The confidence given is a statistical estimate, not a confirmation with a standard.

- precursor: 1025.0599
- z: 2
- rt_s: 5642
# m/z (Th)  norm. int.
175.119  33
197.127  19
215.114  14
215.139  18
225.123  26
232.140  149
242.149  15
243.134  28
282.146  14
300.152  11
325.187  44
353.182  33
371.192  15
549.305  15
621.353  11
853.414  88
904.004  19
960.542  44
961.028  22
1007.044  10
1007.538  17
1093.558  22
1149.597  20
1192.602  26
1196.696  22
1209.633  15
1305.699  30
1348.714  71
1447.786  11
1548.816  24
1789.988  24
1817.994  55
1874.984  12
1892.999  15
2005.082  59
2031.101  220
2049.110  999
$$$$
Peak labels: [(175.12, "y1+ +R"), (232.14, "y2+ +G"), (853.41, "y7+"), (1209.63, "y10+ +VTR"), (904.00, "y17++"), (960.54, "y18++ +L"), (243.13, "b2+ +EL"), (300.15, "b3+ +G"), (371.19, "b4+ +A"), (1196.70, "b12+"), (1817.99, "b17+"), (1874.98, "b18+ +G"), (215.11, "y2-NH3+"), (1093.56, "y9-NH3+"), (1192.60, "y10-NH3+"), (1348.71, "y12-NH3+"), (1447.79, "y13-NH3+"), (1548.82, "y14-NH3+"), (1789.99, "y17-NH3+"), (225.12, "b2-H2O+"), (282.15, "b3-H2O+"), (353.18, "b4-H2O+"), (215.14, "a2+"), (2049.11, "precursor+"), (242.15, "internal LGA")]
Potential peptides: {"ELGALTVGVVTRPFTFEGR": "90%"}
Elemental formula: C93H149N25O27
Calculated mass: 2048.1055 Da
Precursor mass error: -0.1 ppm
Protein: Cell division protein FtsZ (ftsZ, A0A0B6AKV2)
Neutral mass: 2048.105 Da
Order not shown by the fragments: L5-V9, V10-R12, P13-E17

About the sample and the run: Sample from Priestia megaterium NBRC 15308 = ATCC 14581. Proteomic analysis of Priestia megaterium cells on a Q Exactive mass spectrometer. Cleaved with trypsin. The data come from Q Exactive.